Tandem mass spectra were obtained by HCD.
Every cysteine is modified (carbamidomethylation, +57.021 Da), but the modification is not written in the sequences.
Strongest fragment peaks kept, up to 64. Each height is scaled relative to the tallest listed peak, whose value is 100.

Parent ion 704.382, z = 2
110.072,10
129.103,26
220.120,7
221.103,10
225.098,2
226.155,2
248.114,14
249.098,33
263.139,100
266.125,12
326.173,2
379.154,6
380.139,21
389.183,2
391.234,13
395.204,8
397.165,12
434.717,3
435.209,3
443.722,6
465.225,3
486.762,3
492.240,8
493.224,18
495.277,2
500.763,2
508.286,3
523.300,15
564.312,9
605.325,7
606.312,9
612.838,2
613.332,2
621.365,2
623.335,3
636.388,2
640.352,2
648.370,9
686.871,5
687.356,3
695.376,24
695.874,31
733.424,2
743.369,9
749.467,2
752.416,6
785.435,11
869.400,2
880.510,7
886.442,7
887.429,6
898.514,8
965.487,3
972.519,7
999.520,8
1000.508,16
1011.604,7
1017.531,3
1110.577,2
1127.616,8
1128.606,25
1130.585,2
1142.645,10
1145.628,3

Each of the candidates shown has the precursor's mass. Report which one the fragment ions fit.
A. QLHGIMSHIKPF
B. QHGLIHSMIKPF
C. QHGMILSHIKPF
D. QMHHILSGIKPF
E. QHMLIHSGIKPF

Best fit: E
How many b and y ions does each candidate match? 7 for A, 9 for B, 7 for C, 8 for D and 13 for E.

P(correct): 99%
Fragment assignments:
| m/z | ion |
|---|---|
| 110.072 | imm H |
| 225.098 | int. HS |
| 226.155 | int. KP |
| 248.114 | b2-18 |
| 249.098 | b2-17 |
| 263.139 | y2 |
| 266.125 | b2 |
| 379.154 | b3-18 |
| 380.139 | b3-17 |
| 391.234 | y3 |
| 395.204 | int. IHSG |
| 397.165 | b3 |
| 443.722 | b8-18^2 |
| 492.240 | b4-18 |
| 493.224 | b4-17 |
| 495.277 | int. HMLI |
| 564.312 | b10-18^2 |
| 605.325 | b5-18 |
| 606.312 | b5-17 |
| 612.838 | b11-18^2 |
| 613.332 | b11-17^2 |
| 623.335 | b5 |
| 640.352 | y11^2 |
| 648.370 | y6 |
| 695.376 | precursor-18^2 |
| 695.874 | precursor-17^2 |
| 743.369 | b6-17 |
| 785.435 | y7 |
| 880.510 | y8-18 |
| 886.442 | b8-18 |
| 887.429 | b8-17 |
| 898.514 | y8 |
| 999.520 | b9-18 |
| 1000.508 | b9-17 |
| 1011.604 | y9 |
| 1017.531 | b9 |
| 1127.616 | b10-18 |
| 1128.606 | b10-17 |
| 1142.645 | y10 |
| 1145.628 | b10 |